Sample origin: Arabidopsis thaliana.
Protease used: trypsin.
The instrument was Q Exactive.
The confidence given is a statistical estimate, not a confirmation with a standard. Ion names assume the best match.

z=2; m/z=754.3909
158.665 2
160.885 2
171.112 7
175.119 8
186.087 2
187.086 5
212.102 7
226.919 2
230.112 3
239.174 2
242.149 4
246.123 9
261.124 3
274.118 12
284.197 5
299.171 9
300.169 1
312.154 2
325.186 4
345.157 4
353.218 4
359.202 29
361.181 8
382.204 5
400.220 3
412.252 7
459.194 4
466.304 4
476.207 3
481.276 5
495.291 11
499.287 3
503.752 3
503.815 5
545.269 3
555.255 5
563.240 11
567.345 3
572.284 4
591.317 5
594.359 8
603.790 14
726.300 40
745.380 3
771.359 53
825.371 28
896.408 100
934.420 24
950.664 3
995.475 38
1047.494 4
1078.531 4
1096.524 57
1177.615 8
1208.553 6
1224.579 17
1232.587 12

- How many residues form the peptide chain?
  14 residues.

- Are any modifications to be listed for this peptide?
  None.

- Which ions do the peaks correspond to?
  y(1) +R at 175.119, y(3) +AD at 361.181, y(4) +D at 476.207, y(5) +S at 563.240, y(6) +Y at 726.300, y(7) +V at 825.371, y(8) +A at 896.408, y(9) +V at 995.475, y(10) +T at 1096.524, y(11) +Q at 1224.579, b(2) +LG at 171.112, b(3) +I at 284.197, b(4) +Q at 412.252, y(11)-H2O^2+ at 603.790, b(5)-H2O at 495.291, b(6)-H2O at 594.359, precursor-H2O^2+ at 745.380, internal QT-H2O at 212.102, internal QT at 230.112, internal IQ at 242.149, internal GIQ at 299.171, internal GIQT at 400.220

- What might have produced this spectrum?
  LGIQTVAVYSDADR
Chance of being right: 0.99

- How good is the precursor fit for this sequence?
  Theory gives m/z 754.3912; the error is then -0.4 ppm.

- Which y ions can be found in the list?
  y1, y3, y4, y5, y6, y7, y8, y9, y10 and y11.

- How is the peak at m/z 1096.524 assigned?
  It is y(10) at m/z 1096.524: the last 10 residues (TVAVYSDADR), charge 1+.

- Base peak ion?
  m/z 896.408 represents y(8), namely the last 8 residues (AVYSDADR), charge 1+.